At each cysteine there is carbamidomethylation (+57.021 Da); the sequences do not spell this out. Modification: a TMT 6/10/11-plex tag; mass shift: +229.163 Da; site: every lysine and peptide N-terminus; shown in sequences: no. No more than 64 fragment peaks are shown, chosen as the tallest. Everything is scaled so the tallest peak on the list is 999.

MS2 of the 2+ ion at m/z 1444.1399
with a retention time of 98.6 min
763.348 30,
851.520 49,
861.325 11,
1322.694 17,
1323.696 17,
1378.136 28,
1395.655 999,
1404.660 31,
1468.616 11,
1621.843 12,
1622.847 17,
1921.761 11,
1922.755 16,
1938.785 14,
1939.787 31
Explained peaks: 851.520 y5; 1322.694 y9; 1621.843 y12; 861.325 b5; 763.348 b5-H3PO4; 1938.785 b15-H3PO4; 1323.696 y9 13C; 1622.847 y12 13C
Top hit: GYES[Phospho]DNCMGLENNQDAQYLK
ID confidence: probable
Modified residues: phosphorylation on S4
Chemical formula: C112[13C]8H186N29[15N]2O45PS2
Theoretical neutral mass: 2886.2607 Da
Precursor mass error: +1.6 ppm
Explained intensity: 13%
Backbone bonds with an ion: 4 of 19
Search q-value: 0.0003
Protein match: Ubiquitin carboxyl-terminal hydrolase, putative (PF3D7_0726500, Q8IBJ1)
Position in protein: 370-389
Protein's organism: Plasmodium falciparum
Precursor neutral mass: 2886.265 Da

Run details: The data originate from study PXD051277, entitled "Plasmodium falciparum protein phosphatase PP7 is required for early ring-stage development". The origin of the sample is Plasmodium falciparum 3D7. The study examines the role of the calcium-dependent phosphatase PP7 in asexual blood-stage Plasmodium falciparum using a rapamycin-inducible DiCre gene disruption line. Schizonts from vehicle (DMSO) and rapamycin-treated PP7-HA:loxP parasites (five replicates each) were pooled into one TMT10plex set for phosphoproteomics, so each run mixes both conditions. The sample: strain: 3D7 DiCre PP7-HA:loxP; material: schizonts (saponin-lysed parasite pellet); medium: RPMI 1640 with Albumax II in human erythrocytes; extract: SMOAC phosphopeptide enrichment, basic reversed-phase fractionation; tmt channels: vehicle (DMSO) vs rapamycin-induced PP7 disruption, 5 each; fraction: fraction 4. Enzyme used for proteolysis: trypsin. Fragmentation was carried out by CID, with Orbitrap Eclipse as the instrument.